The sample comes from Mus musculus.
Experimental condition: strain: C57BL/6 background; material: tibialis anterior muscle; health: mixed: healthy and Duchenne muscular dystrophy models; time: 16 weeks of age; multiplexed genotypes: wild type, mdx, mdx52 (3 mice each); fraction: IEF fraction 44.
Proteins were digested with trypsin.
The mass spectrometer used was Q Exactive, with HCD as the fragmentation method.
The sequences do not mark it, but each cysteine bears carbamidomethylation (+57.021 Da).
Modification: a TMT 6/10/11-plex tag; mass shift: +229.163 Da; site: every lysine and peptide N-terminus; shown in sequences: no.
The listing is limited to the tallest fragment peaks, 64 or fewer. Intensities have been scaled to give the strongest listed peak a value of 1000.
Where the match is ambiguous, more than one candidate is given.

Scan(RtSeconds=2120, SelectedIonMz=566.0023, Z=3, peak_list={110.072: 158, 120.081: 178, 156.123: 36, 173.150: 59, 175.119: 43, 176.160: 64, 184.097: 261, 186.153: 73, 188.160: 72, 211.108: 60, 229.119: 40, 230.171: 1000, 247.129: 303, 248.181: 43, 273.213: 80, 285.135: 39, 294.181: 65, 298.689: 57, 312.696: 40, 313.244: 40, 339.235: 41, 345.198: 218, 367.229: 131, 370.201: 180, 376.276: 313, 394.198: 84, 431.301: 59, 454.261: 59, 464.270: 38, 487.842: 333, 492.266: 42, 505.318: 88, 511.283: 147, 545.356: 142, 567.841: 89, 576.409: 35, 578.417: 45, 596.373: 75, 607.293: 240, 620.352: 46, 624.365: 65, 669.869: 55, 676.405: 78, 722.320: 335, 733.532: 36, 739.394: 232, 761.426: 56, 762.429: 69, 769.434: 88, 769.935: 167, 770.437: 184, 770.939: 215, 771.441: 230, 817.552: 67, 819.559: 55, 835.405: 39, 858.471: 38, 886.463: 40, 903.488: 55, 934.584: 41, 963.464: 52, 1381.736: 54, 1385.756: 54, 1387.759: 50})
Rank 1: DFDDIQKK
P(correct): 99%
PTMs: only the fixed ones
Calculated monoisotopic mass: 1694.9812 Da
Precursor mass error: +2.3 ppm
Intensity explained: 42%
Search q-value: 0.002
Protein match: Troponin T, fast skeletal muscle (Tnnt3, Q9QZ47)
Protein's organism: Mus musculus
Specificity: one end was not made by the enzyme
Residues whose order the peaks leave open: none
Marked peaks: 376.276 -> y1+; 733.532 -> y2+; 431.301 -> y3++; 487.842 -> y4++; 545.356 -> y5++; 676.405 -> y7++; 345.198 -> b1+; 492.266 -> b2+; 607.293 -> b3+; 722.320 -> b4+; 835.405 -> b5+; 963.464 -> b6+; 464.270 -> a2+; 120.081 -> F immonium; 230.171 -> cleaved tag